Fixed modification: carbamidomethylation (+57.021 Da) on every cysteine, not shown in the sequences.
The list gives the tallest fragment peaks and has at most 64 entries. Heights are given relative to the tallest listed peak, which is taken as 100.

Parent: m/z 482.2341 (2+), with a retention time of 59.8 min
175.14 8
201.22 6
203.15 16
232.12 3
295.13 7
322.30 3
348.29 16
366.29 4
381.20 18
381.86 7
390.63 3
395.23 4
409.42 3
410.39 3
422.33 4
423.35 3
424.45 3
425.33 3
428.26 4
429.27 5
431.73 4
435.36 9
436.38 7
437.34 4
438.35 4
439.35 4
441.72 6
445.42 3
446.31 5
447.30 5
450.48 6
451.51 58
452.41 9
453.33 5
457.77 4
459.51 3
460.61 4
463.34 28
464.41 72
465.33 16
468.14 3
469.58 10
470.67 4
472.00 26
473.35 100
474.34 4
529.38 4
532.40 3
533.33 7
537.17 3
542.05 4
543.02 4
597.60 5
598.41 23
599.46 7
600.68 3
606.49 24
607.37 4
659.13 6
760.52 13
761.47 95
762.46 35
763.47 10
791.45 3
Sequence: TTYYIM(+15.99)R
P(correct): 0.99
Calculated mass: 962.4532 Da | Precursor mass error: +0.5 ppm | Share of listed intensity explained: 42% | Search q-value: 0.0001 | From protein: Phosphoglucomutase-like protein 5 (PGM5, Q15124) | Species: Homo sapiens
Ions assigned:
175.14 8 none
201.22 6 none
203.15 16 b2
232.12 3 none
295.13 7 none
322.30 3 y2
348.29 16 b3-H2O
366.29 4 b3
381.20 18 y5²⁺
381.86 7 none
390.63 3 none
395.23 4 none
409.42 3 none
410.39 3 none
422.33 4 none
423.35 3 none
424.45 3 none
425.33 3 none
428.26 4 none
429.27 5 none
431.73 4 none
435.36 9 y3
436.38 7 none
437.34 4 none
438.35 4 none
439.35 4 none
441.72 6 none
445.42 3 none
446.31 5 none
447.30 5 none
450.48 6 none
451.51 58 none
452.41 9 none
453.33 5 none
457.77 4 none
459.51 3 none
460.61 4 none
463.34 28 none
464.41 72 none
465.33 16 none
468.14 3 none
469.58 10 none
470.67 4 none
472.00 26 none
473.35 100 parent-H2O²⁺
474.34 4 none
529.38 4 b4
532.40 3 none
533.33 7 none
537.17 3 none
542.05 4 none
543.02 4 none
597.60 5 none
598.41 23 y4
599.46 7 y4 13C
600.68 3 none
606.49 24 none
607.37 4 none
659.13 6 none
760.52 13 none
761.47 95 y5
762.46 35 y5 13C
763.47 10 none
791.45 3 none

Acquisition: The sample comes from Homo sapiens. The sample: material: carotid atherosclerotic plaque tissue; clinical group: carotid atherosclerosis; method: SDS-PAGE in-gel tryptic digest, label-free LC-MS/MS; fraction: gel band 9. The proteins had been digested by trypsin. Ions fragmented via CID. Fragments were measured at unit resolution, so match them within 0.5 m/z.